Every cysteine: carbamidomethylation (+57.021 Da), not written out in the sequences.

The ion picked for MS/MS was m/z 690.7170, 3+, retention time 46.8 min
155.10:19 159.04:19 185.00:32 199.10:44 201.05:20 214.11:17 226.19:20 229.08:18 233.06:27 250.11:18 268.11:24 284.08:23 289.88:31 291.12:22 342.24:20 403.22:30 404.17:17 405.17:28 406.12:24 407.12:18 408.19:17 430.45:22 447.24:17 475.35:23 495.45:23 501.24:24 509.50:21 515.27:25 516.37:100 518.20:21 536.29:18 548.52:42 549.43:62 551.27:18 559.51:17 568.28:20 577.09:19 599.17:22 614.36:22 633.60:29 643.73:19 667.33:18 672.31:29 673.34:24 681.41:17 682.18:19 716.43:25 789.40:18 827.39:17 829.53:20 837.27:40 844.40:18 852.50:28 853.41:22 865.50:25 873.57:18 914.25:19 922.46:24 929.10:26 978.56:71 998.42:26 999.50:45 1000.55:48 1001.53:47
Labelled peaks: y1 = 155.10, y4 = 516.37, y6 = 716.43, y7 = 829.53, y9^2+ = 509.50, y16^2+ = 837.27, y17^2+ = 865.50, y18^2+ = 922.46, b5 = 495.45, b7 = 667.33, a2 = 199.10
Potential peptides: {"LLNGPGDVETGTSITVPQK[Label:13C(6)15N(2)]K[Label:13C(6)15N(2)]": 0.99}
Mods: a heavy SILAC label on K19 and a heavy SILAC label on K20; Theoretical neutral mass: 2069.1339 Da; Error: -2.3 ppm; Matched intensity: 21%; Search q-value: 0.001; Observed mass: 2069.129 Da; Order taken from the database: G6-D7, V8-G11, T12-S13, T15-V16, P17-K19

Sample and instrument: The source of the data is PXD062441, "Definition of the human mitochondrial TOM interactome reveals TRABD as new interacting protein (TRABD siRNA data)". This one is from Homo sapiens. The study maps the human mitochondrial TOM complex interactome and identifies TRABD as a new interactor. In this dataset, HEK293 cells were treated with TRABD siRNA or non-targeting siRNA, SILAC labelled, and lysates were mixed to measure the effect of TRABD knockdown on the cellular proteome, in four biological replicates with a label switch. SILAC-labelled HEK293 Flp-In T-REx cells, siRNA knockdown for 72 h, equal lysate amounts mixed, urea lysis, reduction/alkylation, tryptic in-solution digestion; Vanquish Neo UHPLC coupled to Orbitrap Ascend Tribrid. The enzyme used for digestion was trypsin. Fragment spectra were generated by HCD and measured on Orbitrap Ascend. Fragments were measured at unit resolution, so match them within 0.5 m/z.